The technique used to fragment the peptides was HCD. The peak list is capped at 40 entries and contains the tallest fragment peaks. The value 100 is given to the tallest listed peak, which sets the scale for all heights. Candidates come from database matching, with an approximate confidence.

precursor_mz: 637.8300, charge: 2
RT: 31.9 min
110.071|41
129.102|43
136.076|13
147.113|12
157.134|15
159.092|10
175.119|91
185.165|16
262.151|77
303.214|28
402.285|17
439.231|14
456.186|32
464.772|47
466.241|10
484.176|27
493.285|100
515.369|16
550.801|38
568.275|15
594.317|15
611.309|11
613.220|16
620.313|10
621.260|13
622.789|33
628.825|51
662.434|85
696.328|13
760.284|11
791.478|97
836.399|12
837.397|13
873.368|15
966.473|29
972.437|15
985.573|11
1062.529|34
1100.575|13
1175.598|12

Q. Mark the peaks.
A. 175.119: y1 +R, 303.214: y2 +K, 402.285: y3 +V, 515.369: y4 +I, 662.434: y5 +F, 791.478: y6 +E, 464.772: y7^2 +H, 985.573: y8 +G, 493.285: y8^2, 1100.575: y9 +D, 550.801: y9^2, 594.317: y10^2 +S, 484.176: b5, 613.220: b6 +E, 760.284: b7 +F, 873.368: b8 +I, 972.437: b9 +V, 456.186: a5, 628.825: precursor-H2O^2, 110.071: imm(H)

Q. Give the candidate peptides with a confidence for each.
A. SSDGHEFIVKR (0.99)

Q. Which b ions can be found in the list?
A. b5, b6, b7, b8 and b9.